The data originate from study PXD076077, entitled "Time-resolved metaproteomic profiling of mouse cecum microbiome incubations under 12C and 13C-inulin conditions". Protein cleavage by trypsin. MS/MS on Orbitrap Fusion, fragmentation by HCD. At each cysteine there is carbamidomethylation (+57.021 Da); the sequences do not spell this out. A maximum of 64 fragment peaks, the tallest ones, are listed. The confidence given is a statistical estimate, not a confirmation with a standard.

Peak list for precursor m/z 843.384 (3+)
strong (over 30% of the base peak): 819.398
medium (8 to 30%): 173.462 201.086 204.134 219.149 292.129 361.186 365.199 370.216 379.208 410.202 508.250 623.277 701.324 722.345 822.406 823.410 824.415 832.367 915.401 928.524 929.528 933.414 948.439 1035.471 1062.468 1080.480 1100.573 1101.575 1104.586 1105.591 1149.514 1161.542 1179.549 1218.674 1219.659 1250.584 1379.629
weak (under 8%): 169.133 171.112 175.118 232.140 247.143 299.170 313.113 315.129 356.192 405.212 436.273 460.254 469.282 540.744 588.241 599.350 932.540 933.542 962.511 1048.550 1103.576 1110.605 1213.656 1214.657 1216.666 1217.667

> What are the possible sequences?
EGTYHIMTFVAENSEPVDEFGR [0.99]

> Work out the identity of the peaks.
m/z 175.12: y1
m/z 232.14: y2
m/z 379.21: y3
m/z 508.25: y4
m/z 623.28: y5
m/z 722.35: y6
m/z 819.40: y7
m/z 410.20: y7(2+)
m/z 948.44: y8
m/z 1035.47: y9
m/z 1149.51: y10
m/z 588.24: b5
m/z 701.32: b6
m/z 832.37: b7
m/z 933.41: b8
m/z 1080.48: b9
m/z 540.74: b9(2+)
m/z 1179.55: b10
m/z 1250.58: b11
m/z 1379.63: b12
m/z 915.40: b8-H2O
m/z 1062.47: b9-H2O
m/z 1161.54: b10-H2O
m/z 171.11: int(VA)
m/z 201.09: int(AE)
m/z 219.15: int(FV-CO)
m/z 247.14: int(FV)
m/z 315.13: int(AEN)